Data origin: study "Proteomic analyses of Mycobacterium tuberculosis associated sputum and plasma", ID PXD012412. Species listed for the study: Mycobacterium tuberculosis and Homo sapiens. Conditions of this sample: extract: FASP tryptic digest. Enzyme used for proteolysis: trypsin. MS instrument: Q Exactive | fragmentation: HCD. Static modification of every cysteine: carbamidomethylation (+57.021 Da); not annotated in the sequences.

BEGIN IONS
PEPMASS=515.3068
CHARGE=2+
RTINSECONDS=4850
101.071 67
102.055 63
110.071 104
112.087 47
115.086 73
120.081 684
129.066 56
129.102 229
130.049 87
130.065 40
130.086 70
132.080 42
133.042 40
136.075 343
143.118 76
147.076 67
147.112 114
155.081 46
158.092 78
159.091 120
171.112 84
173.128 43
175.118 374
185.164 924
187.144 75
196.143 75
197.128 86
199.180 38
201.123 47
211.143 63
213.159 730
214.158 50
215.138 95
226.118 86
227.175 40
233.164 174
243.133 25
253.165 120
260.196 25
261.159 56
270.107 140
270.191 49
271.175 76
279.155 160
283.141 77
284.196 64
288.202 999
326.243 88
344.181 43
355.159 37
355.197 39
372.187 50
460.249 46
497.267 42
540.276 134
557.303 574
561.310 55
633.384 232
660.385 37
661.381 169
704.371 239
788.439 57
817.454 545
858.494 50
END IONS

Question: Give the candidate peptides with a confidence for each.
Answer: LVLFPGDLR - confident

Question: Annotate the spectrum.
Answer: 175.118 [y1]; 288.202 [y2]; 460.249 [y4]; 557.303 [y5]; 279.155 [y5 2+]; 704.371 [y6]; 817.454 [y7]; 213.159 [b2]; 326.243 [b3]; 158.092 [y1-NH3]; 270.191 [y2-H2O]; 271.175 [y2-NH3]; 540.276 [y5-NH3]; 185.164 [a2]; 155.081 [internal PG]; 233.164 [internal LF-CO]; 261.159 [internal LF]; 270.107 [internal PGD]; 112.087 [imm(R-NH3)]; 120.081 [imm(F)]

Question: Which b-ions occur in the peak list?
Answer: b2 and b3.

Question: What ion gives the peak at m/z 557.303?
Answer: m/z 557.303 represents y5, namely the last 5 residues (PGDLR), charge 1+.

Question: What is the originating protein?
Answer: Matrix metalloproteinase-9 (MMP9, P14780, Homo sapiens), residues 28 to 36.

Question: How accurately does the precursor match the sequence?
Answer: Taking 515.3082 as the calculated m/z, the error equals -2.7 ppm.